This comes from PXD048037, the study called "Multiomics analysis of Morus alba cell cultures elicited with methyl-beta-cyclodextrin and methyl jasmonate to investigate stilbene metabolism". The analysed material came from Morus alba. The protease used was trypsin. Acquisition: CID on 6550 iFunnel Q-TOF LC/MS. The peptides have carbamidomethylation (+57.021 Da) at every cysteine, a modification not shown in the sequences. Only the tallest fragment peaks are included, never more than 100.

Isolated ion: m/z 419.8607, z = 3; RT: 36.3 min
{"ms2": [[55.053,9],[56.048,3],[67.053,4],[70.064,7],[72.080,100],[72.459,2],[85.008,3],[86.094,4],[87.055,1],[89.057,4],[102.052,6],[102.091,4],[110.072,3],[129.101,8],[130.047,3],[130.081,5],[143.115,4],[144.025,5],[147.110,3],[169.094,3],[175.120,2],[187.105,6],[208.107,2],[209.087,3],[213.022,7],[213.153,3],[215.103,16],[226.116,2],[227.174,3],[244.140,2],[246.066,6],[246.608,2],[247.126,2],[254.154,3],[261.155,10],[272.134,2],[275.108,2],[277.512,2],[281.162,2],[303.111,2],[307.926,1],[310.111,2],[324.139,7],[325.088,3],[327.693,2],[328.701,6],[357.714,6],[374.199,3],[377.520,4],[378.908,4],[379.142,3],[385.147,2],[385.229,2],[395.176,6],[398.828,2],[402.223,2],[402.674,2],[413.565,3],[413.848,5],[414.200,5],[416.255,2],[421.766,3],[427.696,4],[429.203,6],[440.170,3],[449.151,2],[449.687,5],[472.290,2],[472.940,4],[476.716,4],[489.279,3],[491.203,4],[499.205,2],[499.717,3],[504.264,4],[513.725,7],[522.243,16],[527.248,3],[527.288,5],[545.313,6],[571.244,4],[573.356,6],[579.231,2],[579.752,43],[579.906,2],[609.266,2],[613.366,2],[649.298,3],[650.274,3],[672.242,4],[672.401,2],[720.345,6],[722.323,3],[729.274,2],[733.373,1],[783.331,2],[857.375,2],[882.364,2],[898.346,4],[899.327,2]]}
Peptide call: VDWHACLDNK, 99%
PTMs: only the fixed ones | Chemical formula: C54H80N16O17S | Theoretical neutral mass: 1256.5608 Da | Explained intensity: 47% | Cleavages seen: 7 of 9 | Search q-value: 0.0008 | Residues whose order the peaks leave open: C6-D8
Interpreted peaks: 72.080 [immonium V]; 579.752 [y9 2+]; 522.243 [y8 2+]; 215.103 [b2]; 261.155 [y2]; 129.101 [y1-H2O]; 513.725 [y8-NH3 2+]; 429.203 [y7 2+]; 720.345 [y6]; 187.105 [a2]; 86.094 [immonium L/I]; 571.244 [y9-NH3 2+]; 649.298 [y5]; 147.110 [y1]; 110.072 [immonium H]; 609.266 [b5]; 499.205 [b8 2+]; 87.055 [immonium N]